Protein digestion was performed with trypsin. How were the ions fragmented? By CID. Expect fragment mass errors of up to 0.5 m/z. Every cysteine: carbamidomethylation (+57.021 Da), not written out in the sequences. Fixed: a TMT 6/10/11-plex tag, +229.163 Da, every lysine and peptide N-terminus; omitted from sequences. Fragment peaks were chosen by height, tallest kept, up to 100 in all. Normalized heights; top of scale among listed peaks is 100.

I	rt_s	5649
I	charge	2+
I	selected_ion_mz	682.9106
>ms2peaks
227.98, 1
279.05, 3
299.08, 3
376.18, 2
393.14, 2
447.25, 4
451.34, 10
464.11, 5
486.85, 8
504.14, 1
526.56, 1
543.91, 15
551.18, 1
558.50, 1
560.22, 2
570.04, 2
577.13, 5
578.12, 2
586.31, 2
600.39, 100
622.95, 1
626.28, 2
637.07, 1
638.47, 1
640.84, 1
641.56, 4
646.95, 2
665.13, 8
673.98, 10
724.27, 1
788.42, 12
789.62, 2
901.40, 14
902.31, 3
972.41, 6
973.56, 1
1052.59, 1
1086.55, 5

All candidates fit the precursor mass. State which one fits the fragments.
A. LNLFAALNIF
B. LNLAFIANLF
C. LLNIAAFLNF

Candidate B: LNLAFIANLF.

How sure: 99%
Interpreted peaks: y2 at 279.05, y3-NH3 at 376.18, y3 at 393.14, y4-NH3 at 447.25, y4 at 464.11, y5-NH3 at 560.22, b3 at 570.04, y5 at 577.13, y5+i at 578.12, precursor-H2O(2+) at 673.98, b5 at 788.42, b6 at 901.40, b6+i at 902.31, b7 at 972.41, b7+i at 973.56, b8 at 1086.55